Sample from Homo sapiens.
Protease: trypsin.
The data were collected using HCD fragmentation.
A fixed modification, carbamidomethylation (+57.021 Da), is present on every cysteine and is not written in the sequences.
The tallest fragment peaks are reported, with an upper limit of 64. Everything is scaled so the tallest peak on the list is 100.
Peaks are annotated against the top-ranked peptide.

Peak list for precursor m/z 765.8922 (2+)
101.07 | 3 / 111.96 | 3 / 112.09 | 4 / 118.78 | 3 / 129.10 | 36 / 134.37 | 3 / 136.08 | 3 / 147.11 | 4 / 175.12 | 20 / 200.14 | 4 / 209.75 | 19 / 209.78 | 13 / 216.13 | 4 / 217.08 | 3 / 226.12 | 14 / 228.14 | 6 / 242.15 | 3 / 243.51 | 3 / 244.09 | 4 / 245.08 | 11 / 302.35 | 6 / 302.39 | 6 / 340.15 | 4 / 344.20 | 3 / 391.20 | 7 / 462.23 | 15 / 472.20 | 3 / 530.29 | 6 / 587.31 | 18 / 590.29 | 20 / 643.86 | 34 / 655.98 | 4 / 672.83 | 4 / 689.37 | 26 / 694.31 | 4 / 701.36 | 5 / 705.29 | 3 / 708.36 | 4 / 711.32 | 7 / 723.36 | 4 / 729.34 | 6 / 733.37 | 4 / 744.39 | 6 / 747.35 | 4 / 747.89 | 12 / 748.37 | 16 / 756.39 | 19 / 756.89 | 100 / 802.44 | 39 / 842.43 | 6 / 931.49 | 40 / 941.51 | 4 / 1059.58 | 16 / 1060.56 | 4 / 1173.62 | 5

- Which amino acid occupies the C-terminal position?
  R = arginine.

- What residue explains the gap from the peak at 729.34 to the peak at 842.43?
  The gap comes to 113.09. The residue that fits is leucine or isoleucine (L/I), residue mass 113.08.

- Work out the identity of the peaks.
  {"immonium Q": 101.07, "immonium R-NH3": 112.09, "y1": 175.12, "int. LN-CO": 200.14, "a2": 217.08, "int. LN": 228.14, "b2": 245.08, "b3-H2O": 340.15, "y3": 391.20, "y4": 462.23, "b4": 472.20, "y9^2": 530.29, "y10^2": 587.31, "y5": 590.29, "y11^2": 643.86, "y6": 689.37, "y12^2": 701.36, "b6-H2O": 711.32, "b6": 729.34, "p-H2O^2": 756.89, "y7": 802.44, "b7": 842.43, "y8": 931.49, "b8": 941.51, "y9": 1059.58, "y10": 1173.62}

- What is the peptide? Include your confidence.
  EDLNKELVQASER (confident)

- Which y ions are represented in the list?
  y1, y3, y4, y5, y6, y7, y8, y9, y10, y11 and y12.